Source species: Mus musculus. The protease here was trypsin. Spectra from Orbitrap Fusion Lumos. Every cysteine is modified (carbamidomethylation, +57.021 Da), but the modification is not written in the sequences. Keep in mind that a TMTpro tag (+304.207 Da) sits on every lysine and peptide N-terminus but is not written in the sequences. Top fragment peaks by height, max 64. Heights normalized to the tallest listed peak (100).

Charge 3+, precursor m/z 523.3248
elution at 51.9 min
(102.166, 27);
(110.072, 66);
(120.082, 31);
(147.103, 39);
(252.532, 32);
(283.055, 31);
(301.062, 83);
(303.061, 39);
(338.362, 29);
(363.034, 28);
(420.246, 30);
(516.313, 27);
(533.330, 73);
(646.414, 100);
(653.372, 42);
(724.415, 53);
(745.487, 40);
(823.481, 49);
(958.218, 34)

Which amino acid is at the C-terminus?
Arginine, symbol R.

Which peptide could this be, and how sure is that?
{"DLLVVAHDLIR": 0.99}

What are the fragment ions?
  646.414 b3
  533.330 b2
  110.072 Imm-H
  724.415 y6
  823.481 y7
  653.372 y5
  745.487 b4
  420.246 b1
  516.313 y4

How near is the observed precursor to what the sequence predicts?
The calculated m/z equals 523.3212; accordingly, the error equals +6.8 ppm.

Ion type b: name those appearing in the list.
b1, b2, b3 and b4.

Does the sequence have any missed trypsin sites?
Zero.